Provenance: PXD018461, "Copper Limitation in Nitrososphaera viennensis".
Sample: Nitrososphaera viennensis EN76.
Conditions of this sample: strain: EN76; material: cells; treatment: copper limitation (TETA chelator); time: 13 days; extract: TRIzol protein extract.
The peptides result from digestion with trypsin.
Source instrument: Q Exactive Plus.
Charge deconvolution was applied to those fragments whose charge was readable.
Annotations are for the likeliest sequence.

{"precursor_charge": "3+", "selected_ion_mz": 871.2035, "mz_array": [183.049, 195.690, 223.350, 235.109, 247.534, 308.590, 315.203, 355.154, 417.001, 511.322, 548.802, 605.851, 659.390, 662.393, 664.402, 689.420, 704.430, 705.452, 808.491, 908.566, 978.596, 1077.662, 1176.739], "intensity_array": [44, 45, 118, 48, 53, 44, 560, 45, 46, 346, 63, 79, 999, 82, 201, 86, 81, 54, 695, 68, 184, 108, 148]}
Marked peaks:
y3 315.203
y5 511.322
b9(2+) 548.802
b5 659.390
int. PPKDLL 664.402
y8 808.491
y10 978.596
y11 1077.662
y12 1176.739
Peptide call: FIRIEPPKDLLIVVAVPSIPVPAK
Confidence: 90%
Runners-up: none found
Mods: none
Calculated monoisotopic mass: 2610.5877 Da
Backbone bonds with an ion: 8 of 23
Protein's organism: Nitrososphaera viennensis
Residues the ladder does not order: F1-E5, P6-D9, A15-V16, P17-I19, P20-V21, P22-K24